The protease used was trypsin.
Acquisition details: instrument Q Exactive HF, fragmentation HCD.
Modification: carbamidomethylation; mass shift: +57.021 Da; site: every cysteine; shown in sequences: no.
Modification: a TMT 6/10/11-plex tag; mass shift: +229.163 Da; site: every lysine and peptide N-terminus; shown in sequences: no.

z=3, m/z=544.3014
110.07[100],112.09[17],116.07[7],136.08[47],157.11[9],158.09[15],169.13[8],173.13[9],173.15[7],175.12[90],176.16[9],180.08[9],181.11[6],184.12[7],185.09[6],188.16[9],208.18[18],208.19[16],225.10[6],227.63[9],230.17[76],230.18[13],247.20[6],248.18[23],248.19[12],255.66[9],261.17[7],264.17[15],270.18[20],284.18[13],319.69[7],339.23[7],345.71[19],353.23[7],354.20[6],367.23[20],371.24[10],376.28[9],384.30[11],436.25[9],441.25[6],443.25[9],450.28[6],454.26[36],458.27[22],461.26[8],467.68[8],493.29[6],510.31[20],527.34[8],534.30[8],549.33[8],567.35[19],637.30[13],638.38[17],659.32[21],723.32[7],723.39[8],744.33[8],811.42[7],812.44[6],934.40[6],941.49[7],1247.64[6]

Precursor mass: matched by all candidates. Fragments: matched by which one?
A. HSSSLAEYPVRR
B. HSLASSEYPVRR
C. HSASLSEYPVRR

(B)
Match counts for b and y ions: 10 for A, 14 for B and 10 for C.

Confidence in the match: 99%
Fragment assignments: immonium H (110.07) | immonium R-NH3 (112.09) | immonium Y (136.08) | y1-H2O (157.11) | y1-NH3 (158.09) | y1 (175.12) | b1^2 (184.12) | b2^2 (227.63) | whole tag (230.17) | y4-NH3^2 (255.66) | y4^2 (264.17) | b3^2 (284.18) | b4^2 (319.69) | a1 (339.23) | y5^2 (345.71) | int. PVR (353.23) | b5-H2O^2 (354.20) | b1 (367.23) | b2-H2O (436.25) | b2 (454.26) | y4-NH3 (510.31) | y4 (527.34) | b3-H2O (549.33) | b3 (567.35) | b4 (638.38) | b6 (812.44) | b7 (941.49) | y11-NH3 (1247.64)